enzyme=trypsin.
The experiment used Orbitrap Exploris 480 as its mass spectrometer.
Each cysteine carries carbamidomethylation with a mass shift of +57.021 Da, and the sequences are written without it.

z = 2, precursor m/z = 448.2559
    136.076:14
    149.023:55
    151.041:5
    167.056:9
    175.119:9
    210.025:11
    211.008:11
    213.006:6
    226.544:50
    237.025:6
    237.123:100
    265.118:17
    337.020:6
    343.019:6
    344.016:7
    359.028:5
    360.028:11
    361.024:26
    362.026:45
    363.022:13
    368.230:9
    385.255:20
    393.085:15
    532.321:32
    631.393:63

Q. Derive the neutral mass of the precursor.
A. 894.497 Da, obtained as 2 × (m/z − 1.00728).

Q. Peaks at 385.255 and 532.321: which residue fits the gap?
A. The step is 147.066; phenylalanine (F) has residue mass 147.068 and matches it.

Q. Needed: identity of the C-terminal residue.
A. Residue: arginine (R).

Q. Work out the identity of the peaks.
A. 136.08 (Imm-Y), 175.12 (y1), 237.12 (a2), 265.12 (b2), 368.23 (y3-NH3), 385.26 (y3), 532.32 (y4), 631.39 (y5)

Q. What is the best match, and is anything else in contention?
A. TYVFPIR (95%)

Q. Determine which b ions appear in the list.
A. b2.

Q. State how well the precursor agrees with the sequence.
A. Theory gives m/z 448.2554; the error is then +1.0 ppm.